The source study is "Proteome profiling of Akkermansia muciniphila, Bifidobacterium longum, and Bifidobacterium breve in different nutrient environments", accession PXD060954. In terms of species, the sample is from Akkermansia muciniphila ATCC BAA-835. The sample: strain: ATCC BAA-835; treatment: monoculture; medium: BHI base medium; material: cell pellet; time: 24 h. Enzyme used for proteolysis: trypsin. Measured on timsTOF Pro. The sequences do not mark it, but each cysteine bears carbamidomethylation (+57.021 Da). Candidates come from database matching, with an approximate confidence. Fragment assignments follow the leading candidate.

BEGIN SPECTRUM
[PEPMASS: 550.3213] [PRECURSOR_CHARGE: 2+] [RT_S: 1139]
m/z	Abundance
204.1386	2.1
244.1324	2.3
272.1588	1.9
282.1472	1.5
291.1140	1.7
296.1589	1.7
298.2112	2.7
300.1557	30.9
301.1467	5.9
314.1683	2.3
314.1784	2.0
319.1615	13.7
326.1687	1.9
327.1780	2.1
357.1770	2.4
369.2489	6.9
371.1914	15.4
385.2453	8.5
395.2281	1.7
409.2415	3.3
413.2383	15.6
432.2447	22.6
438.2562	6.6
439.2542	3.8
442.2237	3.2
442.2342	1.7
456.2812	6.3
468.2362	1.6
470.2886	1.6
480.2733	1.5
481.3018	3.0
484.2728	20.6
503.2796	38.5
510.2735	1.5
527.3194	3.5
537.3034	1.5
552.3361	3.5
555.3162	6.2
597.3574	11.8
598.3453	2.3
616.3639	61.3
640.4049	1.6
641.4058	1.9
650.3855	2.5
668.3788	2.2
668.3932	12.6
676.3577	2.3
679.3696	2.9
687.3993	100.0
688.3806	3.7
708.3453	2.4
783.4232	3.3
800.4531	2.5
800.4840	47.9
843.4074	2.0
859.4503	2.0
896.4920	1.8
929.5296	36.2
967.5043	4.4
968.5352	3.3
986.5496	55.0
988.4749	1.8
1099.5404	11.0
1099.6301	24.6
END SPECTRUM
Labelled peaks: 319.1615 -> y3 | 432.2447 -> y4 | 503.2796 -> y5 | 616.3639 -> y6 | 687.3993 -> y7 | 800.4840 -> y8 | 929.5296 -> y9 | 986.5496 -> y10 | 300.1557 -> b3 | 413.2383 -> b4 | 484.2728 -> b5 | 597.3574 -> b6 | 668.3932 -> b7 | 896.4920 -> b9 | 301.1467 -> y3-H2O | 598.3453 -> y6-H2O | 968.5352 -> y10-H2O | 282.1472 -> b3-H2O | 395.2281 -> b4-H2O | 650.3855 -> b7-H2O | 272.1588 -> a3 | 385.2453 -> a4 | 456.2812 -> a5 | 1099.6301 -> prec | 296.1589 -> internal-ELA-H2O | 298.2112 -> internal-LAL | 314.1683 -> internal-ELA | 357.1770 -> internal-ALDG | 369.2489 -> internal-LALA | 371.1914 -> internal-GELA
Leading candidate: IGELALALDGK
Reliability: near certain
Lower-ranked matches: none in contention
Molecular formula: C49H86N12O16 | Protein: Sel1 domain protein repeat-containing protein (Amuc_2163, B2UPU2) | Species: Akkermansia muciniphila | Residues whose order the peaks leave open: G10-K11